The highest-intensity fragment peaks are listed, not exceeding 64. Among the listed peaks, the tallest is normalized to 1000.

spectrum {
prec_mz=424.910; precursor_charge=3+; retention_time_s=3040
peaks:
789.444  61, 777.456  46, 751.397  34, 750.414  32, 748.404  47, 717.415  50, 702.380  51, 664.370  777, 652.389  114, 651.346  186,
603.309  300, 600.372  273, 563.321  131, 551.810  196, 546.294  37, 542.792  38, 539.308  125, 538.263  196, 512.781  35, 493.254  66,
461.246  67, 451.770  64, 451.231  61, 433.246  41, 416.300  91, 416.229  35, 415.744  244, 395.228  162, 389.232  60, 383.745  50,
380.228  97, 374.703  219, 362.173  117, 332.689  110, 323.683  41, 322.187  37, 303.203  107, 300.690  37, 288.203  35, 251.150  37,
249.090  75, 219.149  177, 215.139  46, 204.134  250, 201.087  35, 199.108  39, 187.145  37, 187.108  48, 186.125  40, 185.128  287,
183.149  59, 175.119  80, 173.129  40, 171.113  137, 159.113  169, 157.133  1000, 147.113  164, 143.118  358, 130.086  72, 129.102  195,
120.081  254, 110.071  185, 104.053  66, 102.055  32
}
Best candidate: GLAEIHIHNLR (98%)
Molecular formula: C56H93N19O15; Calculated mass: 1271.7099 Da; Cleavages seen: 7 of 10; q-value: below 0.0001; Order not shown by the fragments: G1-L2, A3-E4, H8-N9
Assignments: y1 (175.119), y2 (288.203), y4 (539.308), y5 (652.389), y6 (789.444), y6(2+) (395.228), y7(2+) (451.770), y9(2+) (551.810), b2 (171.113), a2 (143.118), immonium E (102.055), immonium H (110.071)
Probably co-isolated: ALTM(+15.99)LVGK (2+, m/z 424.75): y1 (147.113), b2 (185.128), y2 (204.134), y3 (303.203), b5 (546.294), y5 (563.321), y6 (664.370), b7 (702.380), y7 (777.456)

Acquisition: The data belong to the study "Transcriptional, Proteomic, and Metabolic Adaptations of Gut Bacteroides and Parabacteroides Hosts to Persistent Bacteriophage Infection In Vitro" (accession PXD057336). Enzyme used for proteolysis: trypsin. Fragmentation: HCD; instrument: Orbitrap Exploris 480.